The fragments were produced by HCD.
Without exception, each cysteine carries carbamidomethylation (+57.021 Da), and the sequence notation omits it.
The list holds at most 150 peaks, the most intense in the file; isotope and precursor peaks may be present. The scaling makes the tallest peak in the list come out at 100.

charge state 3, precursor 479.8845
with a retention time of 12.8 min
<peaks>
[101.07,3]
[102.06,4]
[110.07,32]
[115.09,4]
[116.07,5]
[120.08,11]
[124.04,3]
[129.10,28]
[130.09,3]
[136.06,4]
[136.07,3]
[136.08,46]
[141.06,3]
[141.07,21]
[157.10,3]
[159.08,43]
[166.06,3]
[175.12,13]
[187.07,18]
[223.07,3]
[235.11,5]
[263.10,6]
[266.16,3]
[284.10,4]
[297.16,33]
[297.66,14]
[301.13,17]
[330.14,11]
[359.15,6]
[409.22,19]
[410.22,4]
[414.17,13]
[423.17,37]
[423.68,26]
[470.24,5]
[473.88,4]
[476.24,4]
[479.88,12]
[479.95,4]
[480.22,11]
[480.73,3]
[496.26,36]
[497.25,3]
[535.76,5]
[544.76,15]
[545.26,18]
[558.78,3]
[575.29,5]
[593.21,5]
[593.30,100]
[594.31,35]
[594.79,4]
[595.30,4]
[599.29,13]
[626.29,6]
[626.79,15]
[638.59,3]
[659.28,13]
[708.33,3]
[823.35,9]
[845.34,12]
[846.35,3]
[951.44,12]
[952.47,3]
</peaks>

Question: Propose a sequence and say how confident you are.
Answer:
1. GEYHKDDPSSFR (confidence 99%)

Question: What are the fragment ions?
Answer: 102.06 (immonium E), 110.07 (immonium H), 120.08 (immonium F), 136.08 (immonium Y), 159.08 (a2), 175.12 (y1), 187.07 (b2), 235.11 (internal SF), 266.16 (internal HK), 297.16 (y5++), 297.66 (y5++ 13C), 301.13 (internal YH), 359.15 (internal KDD), 409.22 (y3), 410.22 (y3 13C), 414.17 (b7-H2O++), 423.17 (b7++), 423.68 (b7++ 13C), 473.88 (precursor-H2O+++), 476.24 (y8++), 479.88 (precursor+++), 480.22 (precursor+++ 13C), 496.26 (y4), 535.76 (y9-H2O++), 544.76 (y9++), 545.26 (y9++ 13C), 575.29 (y5-H2O), 593.30 (y5), 594.31 (y5 13C), 626.29 (y10++), 708.33 (y6), 823.35 (y7), 845.34 (b7), 846.35 (b7 13C), 951.44 (y8)

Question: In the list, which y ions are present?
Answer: y1, y3, y4, y5, y6, y7, y8, y9 and y10.

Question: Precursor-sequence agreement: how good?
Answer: Theoretical m/z = 479.8846, thus error = -0.3 ppm.

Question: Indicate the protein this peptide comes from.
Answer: Protein transport protein Sec23A (SEC23A, Q15436), residues 558 to 569.

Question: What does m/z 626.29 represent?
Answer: The m/z 626.29 peak is y10++, meaning the last 10 residues (YHKDDPSSFR), charge 2+.